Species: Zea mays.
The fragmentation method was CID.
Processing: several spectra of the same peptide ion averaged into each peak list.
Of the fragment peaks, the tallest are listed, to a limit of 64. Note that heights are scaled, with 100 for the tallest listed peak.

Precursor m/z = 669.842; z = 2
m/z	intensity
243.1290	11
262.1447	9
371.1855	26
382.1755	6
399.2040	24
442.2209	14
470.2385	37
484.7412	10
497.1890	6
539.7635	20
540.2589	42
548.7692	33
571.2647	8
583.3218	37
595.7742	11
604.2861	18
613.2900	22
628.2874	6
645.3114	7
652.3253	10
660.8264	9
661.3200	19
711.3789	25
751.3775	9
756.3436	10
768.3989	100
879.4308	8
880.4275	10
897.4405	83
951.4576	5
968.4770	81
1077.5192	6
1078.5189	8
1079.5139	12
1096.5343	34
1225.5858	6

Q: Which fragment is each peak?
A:
243.1290: b2
262.1447: y2
371.1855: b3
382.1755: y3-NH3
399.2040: y3
442.2209: b4
470.2385: y4
484.7412: y9^2
539.7635: y10-H2O^2
540.2589: y10-NH3^2
548.7692: y10^2
571.2647: b5
583.3218: y5
604.2861: y11-H2O^2
613.2900: y11^2
628.2874: b6
660.8264: precursor-H2O^2
661.3200: precursor-NH3^2
711.3789: y6
751.3775: y7-NH3
756.3436: b7
768.3989: y7
879.4308: y8-H2O
897.4405: y8
951.4576: y9-NH3
968.4770: y9
1077.5192: b10
1078.5189: y10-H2O
1079.5139: y10-NH3
1096.5343: y10
1225.5858: y11

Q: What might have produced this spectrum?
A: LEQAEGQLAHSR (secure, 99%)

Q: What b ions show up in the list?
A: b2, b3, b4, b5, b6, b7 and b10.

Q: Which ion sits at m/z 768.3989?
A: m/z 768.3989 is assigned as y7, that is, the last 7 residues (GQLAHSR), charge 1+.